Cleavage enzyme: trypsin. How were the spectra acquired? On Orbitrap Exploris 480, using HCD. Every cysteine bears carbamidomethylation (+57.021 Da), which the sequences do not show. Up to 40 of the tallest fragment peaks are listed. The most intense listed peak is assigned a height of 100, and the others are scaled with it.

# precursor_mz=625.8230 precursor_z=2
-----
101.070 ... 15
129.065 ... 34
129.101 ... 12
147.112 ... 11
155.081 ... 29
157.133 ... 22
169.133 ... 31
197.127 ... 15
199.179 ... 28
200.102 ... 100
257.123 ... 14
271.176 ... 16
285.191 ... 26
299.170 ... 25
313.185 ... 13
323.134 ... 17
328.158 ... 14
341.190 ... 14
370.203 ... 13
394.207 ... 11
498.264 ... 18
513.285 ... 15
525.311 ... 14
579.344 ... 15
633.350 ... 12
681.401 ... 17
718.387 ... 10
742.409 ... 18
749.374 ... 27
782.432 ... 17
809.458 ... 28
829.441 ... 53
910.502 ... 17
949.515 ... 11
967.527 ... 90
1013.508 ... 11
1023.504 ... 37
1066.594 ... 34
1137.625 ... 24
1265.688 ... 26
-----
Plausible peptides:
* (-17.03)-QNPVSYFLATK, probability 99%
Modifications: cyclisation to pyroglutamate on the N-terminus
Calculated monoisotopic mass: 1249.6343 Da
Mass error: -2.3 ppm
Share of listed intensity explained: 18%
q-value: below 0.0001
Precursor neutral mass: 1249.631 Da
Fragment matches:
-----
101.070 ... 15 [Q immonium]
129.065 ... 34 [?]
129.101 ... 12 [y1-H2O]
147.112 ... 11 [y1]
155.081 ... 29 [?]
157.133 ... 22 [?]
169.133 ... 31 [?]
197.127 ... 15 [?]
199.179 ... 28 [?]
200.102 ... 100 [?]
257.123 ... 14 [?]
271.176 ... 16 [?]
285.191 ... 26 [?]
299.170 ... 25 [?]
313.185 ... 13 [?]
323.134 ... 17 [b3]
328.158 ... 14 [?]
341.190 ... 14 [?]
370.203 ... 13 [?]
394.207 ... 11 [?]
498.264 ... 18 [?]
513.285 ... 15 [y9(2+)]
525.311 ... 14 [?]
579.344 ... 15 [y5]
633.350 ... 12 [?]
681.401 ... 17 [?]
718.387 ... 10 [?]
742.409 ... 18 [y6]
749.374 ... 27 [?]
782.432 ... 17 [?]
809.458 ... 28 [?]
829.441 ... 53 [y7]
910.502 ... 17 [y8-H2O]
949.515 ... 11 [?]
967.527 ... 90 [?]
1013.508 ... 11 [?]
1023.504 ... 37 [?]
1066.594 ... 34 [?]
1137.625 ... 24 [?]
1265.688 ... 26 [?]
-----
Probably mixed in: GAAIGAAVGAAVGTGAGVAIGHK, charge 3, m/z 626.02; its peaks: b2 129.065, b3 200.102, b4 313.185, y3 341.190, y5 525.311, y7 681.401, y9 809.458, y11 967.527, y12 1066.594, y13 1137.625, y15 1265.688